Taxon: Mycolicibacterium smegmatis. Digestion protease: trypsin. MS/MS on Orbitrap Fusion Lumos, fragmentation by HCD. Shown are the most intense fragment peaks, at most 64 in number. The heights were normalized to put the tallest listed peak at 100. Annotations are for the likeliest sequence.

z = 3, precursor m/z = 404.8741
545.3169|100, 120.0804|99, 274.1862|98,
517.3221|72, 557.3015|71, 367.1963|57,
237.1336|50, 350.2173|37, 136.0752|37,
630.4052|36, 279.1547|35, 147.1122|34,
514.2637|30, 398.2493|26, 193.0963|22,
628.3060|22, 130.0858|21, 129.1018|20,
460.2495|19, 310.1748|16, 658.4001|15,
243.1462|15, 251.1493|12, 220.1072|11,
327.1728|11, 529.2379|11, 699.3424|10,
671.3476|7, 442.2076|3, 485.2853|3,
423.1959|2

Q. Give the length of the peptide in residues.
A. 10 amino acid residues.

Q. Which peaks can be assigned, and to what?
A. y_1 +K 147.1122, y_2 +Y 310.1748, y_3 +G 367.1963, y_4 +F 514.2637, b_2 +VH 237.1336, b_3 +L 350.2173, b_5 +YD 628.3060, b_6 +A 699.3424, y_1-H2O 129.1018, y_1-NH3 130.0858, y_7-H2O²⁺ 423.1959, a_6 671.3476, int. HL 251.1493, int. HLYD 529.2379, F immonium 120.0804, Y immonium 136.0752

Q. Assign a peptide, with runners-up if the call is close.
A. VHLYDAFGYK [0.99]
Looks chimeric with: RLAGFLPADVR, 3+, precursor 405.57. Ions: y_2 274.1862, b_4 398.2493, y_4 460.2495, b_5 545.3169, y_5 557.3015, b_6 658.4001